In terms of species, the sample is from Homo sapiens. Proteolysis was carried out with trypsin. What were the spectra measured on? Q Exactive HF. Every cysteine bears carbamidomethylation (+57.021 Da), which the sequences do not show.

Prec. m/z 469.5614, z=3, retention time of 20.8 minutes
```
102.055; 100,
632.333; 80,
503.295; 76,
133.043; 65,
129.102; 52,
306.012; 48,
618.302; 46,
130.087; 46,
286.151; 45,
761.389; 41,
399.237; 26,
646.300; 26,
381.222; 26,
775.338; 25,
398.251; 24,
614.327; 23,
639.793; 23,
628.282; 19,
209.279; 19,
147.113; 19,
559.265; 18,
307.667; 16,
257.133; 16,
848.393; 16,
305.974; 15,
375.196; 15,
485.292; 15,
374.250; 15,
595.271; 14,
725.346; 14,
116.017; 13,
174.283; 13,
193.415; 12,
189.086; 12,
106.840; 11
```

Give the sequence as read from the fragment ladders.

The precursor sits at m/z 469.5614 with charge 3+, so the neutral mass is 1405.662 Da.

The y series goes from the C-terminus, and its starting value is water plus a proton (19.018):
y1 147.113: +128.095 = K
y3 374.250: +227.137 = a gap (could be A + R, or L/I + N, or Q + V, in either order)
y4 503.295: +129.045 = E
y5 632.333: +129.038 = E
y6 761.389: +129.056 = E
From the last y ion to the whole peptide (MH+): 645.28 = a gap of unknown composition

Beginning at a proton (1.007), read the b ions from the N-terminus:
b2 286.151: +285.144 = a gap (could be E + R, or V + W, in either order)
b3 399.237: +113.086 = L/I
b4 559.265: +160.028 = C(+57.02)
b5 646.300: +87.035 = S
b6 775.338: +129.038 = E

Combined: (285.144 Da)LCSEEE(227.137 Da)K. These steps give only the mass of each gap. Any L could be I.

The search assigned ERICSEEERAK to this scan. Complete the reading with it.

Gap 285.144 -> ER (285.144)
Gap 227.137 -> RA (227.138)
Its calculated mass is 1405.662 Da, and the precursor gives 1405.662.

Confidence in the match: 99%
Identified fragments: y1 at 147.11, y3 at 374.25, y4 at 503.30, y5 at 632.33, y6 at 761.39, b2 at 286.15, b3 at 399.24, b4 at 559.27, b5 at 646.30, b6 at 775.34, b9++ at 595.27, y1-H2O at 129.10, y1-NH3 at 130.09, y4-H2O at 485.29, y5-H2O at 614.33, y5-H2O++ at 307.67, b3-H2O at 381.22, b5-H2O at 628.28, a1 at 102.06, a5 at 618.30, C(cam) immonium at 133.04